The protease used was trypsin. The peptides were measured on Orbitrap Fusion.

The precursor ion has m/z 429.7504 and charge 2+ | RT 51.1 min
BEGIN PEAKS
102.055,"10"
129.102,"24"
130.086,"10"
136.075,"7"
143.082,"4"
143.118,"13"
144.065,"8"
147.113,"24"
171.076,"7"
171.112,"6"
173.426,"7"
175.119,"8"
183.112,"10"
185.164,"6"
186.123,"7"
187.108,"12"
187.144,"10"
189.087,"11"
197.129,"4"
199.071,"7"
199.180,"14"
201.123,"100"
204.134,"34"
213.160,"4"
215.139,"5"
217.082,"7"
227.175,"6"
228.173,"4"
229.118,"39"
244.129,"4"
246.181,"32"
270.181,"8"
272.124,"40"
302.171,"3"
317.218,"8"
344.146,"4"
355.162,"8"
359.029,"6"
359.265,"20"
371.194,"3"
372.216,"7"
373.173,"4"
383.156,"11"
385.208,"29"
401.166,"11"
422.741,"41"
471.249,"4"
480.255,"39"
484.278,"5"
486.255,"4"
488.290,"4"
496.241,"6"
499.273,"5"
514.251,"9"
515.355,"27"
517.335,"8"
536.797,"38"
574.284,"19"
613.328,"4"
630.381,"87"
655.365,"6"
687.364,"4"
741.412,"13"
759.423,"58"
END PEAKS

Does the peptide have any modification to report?
No.

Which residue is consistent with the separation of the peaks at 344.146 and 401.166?
They sit 57.020 apart, and that matches glycine (G) (residue mass 57.021).

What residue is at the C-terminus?
K, that is, lysine.

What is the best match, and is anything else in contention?
1. VEDGVIVK (99%)

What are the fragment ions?
147.113 is y1+; 246.181 is y2+; 359.265 is y3+; 515.355 is y5+; 630.381 is y6+; 759.423 is y7+; 229.118 is b2+; 344.146 is b3+; 401.166 is b4+; 129.102 is y1-H2O+; 130.086 is y1-NH3+; 228.173 is y2-H2O+; 741.412 is y7-H2O+; 383.156 is b4-H2O+; 201.123 is a2+; 373.173 is a4+; 185.164 is int VI-CO; 213.160 is int VI; 270.181 is int GVI; 272.124 is int DGV; 385.208 is int DGVI; 102.055 is E immonium

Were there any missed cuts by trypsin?
No missed sites.

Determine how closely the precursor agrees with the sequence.
m/z calculated: 429.7502. Resulting error: +0.5 ppm.

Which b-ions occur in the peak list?
b2, b3 and b4.